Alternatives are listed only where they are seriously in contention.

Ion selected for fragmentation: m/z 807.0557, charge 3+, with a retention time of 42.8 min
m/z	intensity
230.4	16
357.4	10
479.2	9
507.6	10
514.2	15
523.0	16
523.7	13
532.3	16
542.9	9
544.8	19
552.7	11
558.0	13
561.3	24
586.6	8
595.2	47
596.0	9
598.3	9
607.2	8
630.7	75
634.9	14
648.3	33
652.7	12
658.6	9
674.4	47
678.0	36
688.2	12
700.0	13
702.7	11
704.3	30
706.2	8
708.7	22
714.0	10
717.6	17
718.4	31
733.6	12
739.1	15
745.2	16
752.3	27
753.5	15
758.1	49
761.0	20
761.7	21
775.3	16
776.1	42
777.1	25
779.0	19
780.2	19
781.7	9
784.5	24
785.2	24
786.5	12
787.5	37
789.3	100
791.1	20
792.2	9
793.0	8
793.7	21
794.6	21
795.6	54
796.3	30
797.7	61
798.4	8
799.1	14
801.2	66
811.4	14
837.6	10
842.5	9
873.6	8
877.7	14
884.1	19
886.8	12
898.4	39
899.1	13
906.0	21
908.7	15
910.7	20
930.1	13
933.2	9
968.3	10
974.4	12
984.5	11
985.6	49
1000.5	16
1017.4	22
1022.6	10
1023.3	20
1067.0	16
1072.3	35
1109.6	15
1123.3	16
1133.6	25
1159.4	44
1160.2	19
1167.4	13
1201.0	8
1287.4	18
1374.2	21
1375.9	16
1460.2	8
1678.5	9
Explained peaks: 561.3 = y5; 648.3 = y6 +S; 811.4 = y7 +Y; 898.4 = y8 +S; 985.6 = y9 +S; 1072.3 = y10 +S; 1159.4 = y11 +S; 1287.4 = y13 +GA; 688.2 = y14^2 +S; 795.6 = y16^2 +SE; 595.2 = b10^2; 630.7 = b11^2 +A; 674.4 = b12^2 +S; 761.7 = b14^2 +SS; 930.1 = b17^2 +SYS; 1123.3 = b21^2; 752.3 = y15^2 or b14-H2O^2; 1017.4 = y21^2 or a8; 801.2 = precursor-H2O^3; 1160.2 = y11 iso1
Assignment: (+229.16)-RDGALSSESGASSSSYSGESLR [very strong, 99%]
Elemental formula: C94[13C]4H160N29[15N]O41
Calculated monoisotopic mass: 2418.1462 Da
Cleavages seen: 12 of 21
Organism: Mus musculus
Measured neutral mass: 2418.145 Da

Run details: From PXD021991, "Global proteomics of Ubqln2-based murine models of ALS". The study covers Homo sapiens and Mus musculus. The study asks how loss or mutation of the proteasome shuttle UBQLN2, linked to familial ALS/FTD, changes the proteome of mouse neural tissue. This dataset is one TMT10-plex of hippocampus from Ubqln2 knockout and wild-type littermate male mice. It was split into 12 high-pH reversed-phase fractions, each analysed by SPS-MS3. Recorded for this sample: material: hippocampus; tmt channels: Ubqln2 knockout and wild type littermates mixed; method: TMT10-plex SPS-MS3, Orbitrap Fusion; fraction: 6. Enzymatic digestion was performed using trypsin. The fragmentation method was CID. Expect fragment mass errors of up to 0.5 m/z.